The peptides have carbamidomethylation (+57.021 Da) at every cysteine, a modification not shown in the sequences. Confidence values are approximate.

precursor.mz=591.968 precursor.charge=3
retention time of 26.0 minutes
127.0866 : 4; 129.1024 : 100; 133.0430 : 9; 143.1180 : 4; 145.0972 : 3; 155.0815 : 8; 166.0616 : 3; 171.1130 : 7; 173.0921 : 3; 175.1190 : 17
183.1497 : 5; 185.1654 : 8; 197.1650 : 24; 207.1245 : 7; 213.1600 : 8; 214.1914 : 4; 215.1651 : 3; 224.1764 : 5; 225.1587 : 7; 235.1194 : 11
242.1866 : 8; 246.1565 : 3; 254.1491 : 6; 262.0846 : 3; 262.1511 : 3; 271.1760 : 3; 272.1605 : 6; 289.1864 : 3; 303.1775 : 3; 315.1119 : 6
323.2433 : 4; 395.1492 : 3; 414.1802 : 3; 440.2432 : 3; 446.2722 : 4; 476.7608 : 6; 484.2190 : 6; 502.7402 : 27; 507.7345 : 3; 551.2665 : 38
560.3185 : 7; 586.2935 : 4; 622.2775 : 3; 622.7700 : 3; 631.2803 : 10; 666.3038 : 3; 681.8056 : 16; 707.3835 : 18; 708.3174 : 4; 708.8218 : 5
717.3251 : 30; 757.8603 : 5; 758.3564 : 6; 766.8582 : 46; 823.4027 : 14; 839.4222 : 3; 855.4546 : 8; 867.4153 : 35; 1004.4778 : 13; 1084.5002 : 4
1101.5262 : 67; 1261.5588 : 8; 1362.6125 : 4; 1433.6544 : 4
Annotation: y9 (1101.5262); y13^2 (766.8582); y9^2 (551.2665); y7 (867.4153); y12^2 (717.3251); y8^2 (502.7402); y6 (707.3835); y1 (175.1190); y11^2 (681.8056); y14^2 (823.4027); y8 (1004.4778); internal PH (235.1194); y10^2 (631.2803); imm C(cam) (133.0430); internal AT-H2O (155.0815); y10 (1261.5588); b2 (242.1866); internal IV (213.1600); internal IV-CO (185.1654); b2-NH3 (225.1587); internal PH-CO (207.1245); y5 (560.3185); internal VA (171.1130); internal VAT-H2O (254.1491); y13-H2O^2 13C (758.3564); internal VAT (272.1605); y13-H2O^2 (757.8603); b2-H2O (224.1764); a2 (214.1914); internal VA-CO (143.1180); p-NH3^3 (586.2935); b3-H2O (323.2433); y4 (446.2722); y11 (1362.6125); y9-NH3 (1084.5002); y12 (1433.6544); y10-H2O^2 (622.2775); y10-NH3^2 (622.7700); internal TC (262.0846); internal AT (173.0921); y2 (246.1565); internal AT-CO (145.0972); internal CPH (395.1492)
Putative IDs:
#1 KIVATCPHCFNSLAR | near certain
Formula: C76H124N24O21S2

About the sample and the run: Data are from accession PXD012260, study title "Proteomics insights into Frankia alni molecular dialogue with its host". The sample was taken from Frankia alni ACN14a. The peptides come from proteins digested with trypsin. Instrument used: Q Exactive.